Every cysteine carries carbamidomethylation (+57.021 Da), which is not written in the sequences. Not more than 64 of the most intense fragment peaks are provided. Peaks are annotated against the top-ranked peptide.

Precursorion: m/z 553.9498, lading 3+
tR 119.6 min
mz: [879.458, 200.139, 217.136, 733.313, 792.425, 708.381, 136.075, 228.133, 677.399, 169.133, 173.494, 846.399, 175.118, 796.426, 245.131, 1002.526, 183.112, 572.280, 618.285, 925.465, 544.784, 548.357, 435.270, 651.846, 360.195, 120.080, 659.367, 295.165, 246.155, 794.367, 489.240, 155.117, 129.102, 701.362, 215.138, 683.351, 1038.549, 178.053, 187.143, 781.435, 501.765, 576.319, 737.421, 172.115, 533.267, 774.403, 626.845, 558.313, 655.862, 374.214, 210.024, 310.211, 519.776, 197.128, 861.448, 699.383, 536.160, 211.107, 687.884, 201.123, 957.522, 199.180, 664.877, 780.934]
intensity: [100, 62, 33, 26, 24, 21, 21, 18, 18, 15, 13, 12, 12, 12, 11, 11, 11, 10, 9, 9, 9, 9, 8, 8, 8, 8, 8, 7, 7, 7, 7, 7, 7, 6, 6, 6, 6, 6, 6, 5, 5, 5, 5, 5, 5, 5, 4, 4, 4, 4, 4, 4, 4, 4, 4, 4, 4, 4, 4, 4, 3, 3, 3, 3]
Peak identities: F immonium 120.080; y1 175.118; y2 246.155; y3 374.214; y4 489.240; y5 618.285; b6-H2O 683.351; b6 701.362; y6 733.313; b7-H2O 796.426; y7 846.399
Top candidate: QLQSPFILDEDQAR
Posterior probability: 0.99
Not ruled out: none close
Elemental formula: C72H114N20O25
Monoisotopic mass: 1658.8264 Da
Error: +0.7 ppm
Backbone bonds with an ion: 8 of 13
Source protein: UDP-N-acetylhexosamine pyrophosphorylase-like protein 1 (Uap1l1, Q3TW96)
Taxon: Mus musculus
Order not fixed by the main ion series: Q1-F6

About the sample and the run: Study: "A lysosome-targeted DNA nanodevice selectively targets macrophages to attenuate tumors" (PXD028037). Species sampled: Mus musculus. Proteins were cut into peptides with trypsin. Precursors were fragmented using HCD; instrument: Orbitrap Fusion Lumos.